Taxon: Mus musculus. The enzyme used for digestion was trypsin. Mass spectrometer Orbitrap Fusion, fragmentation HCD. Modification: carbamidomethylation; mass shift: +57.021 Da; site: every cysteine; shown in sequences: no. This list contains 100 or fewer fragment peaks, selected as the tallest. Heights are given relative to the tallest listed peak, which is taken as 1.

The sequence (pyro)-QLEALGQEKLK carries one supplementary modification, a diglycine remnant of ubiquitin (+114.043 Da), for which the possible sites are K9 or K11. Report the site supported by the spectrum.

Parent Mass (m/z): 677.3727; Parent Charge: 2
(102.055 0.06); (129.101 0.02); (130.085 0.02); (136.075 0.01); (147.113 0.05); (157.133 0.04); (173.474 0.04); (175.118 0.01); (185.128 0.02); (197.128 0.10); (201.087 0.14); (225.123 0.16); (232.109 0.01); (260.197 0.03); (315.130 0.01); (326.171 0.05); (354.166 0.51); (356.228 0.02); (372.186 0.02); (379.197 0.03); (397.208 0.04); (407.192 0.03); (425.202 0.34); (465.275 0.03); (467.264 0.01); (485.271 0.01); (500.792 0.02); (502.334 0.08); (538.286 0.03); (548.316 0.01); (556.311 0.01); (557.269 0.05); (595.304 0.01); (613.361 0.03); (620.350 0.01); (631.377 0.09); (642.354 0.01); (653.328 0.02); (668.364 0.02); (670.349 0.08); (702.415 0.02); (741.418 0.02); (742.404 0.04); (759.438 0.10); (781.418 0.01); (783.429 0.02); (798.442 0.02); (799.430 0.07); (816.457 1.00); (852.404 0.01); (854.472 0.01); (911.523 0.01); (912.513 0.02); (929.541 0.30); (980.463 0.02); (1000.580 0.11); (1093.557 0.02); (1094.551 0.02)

Agreement with y1 at 147.113, y2 at 260.197 and b9 at 1094.551 is found for K9 but not for K11. The modification is on K9: (pyro)-QLEALGQEK(gg)LK.

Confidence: 0.99
Annotation: 102.06 imm(E), 129.10 y1-H2O, 130.09 y1-NH3, 147.11 y1, 157.13 AL-CO internal, 185.13 AL internal, 197.13 a2, 201.09 EA internal, 225.12 b2, 260.20 y2, 315.13 GQE internal, 326.17 a3, 354.17 b3, 356.23 K(gg)L internal, 372.19 EK(gg) internal, 397.21 a4, 407.19 b4-H2O, 425.20 b4, 465.28 y7(2+), 467.26 EK(gg)L-H2O internal, 485.27 EK(gg)L internal, 500.79 y8(2+), 502.33 y3, 538.29 b5, 556.31 y9-H2O(2+), 557.27 GQEK(gg) internal, 595.30 b6, 613.36 y4-H2O, 631.38 y4, 668.36 precursor-H2O(2+), 741.42 y5-H2O, 742.40 y5-NH3, 759.44 y5, 798.44 y6-H2O, 799.43 y6-NH3, 816.46 y6, 852.40 b8, 911.52 y7-H2O, 912.51 y7-NH3, 929.54 y7, 1000.58 y8, 1094.55 b9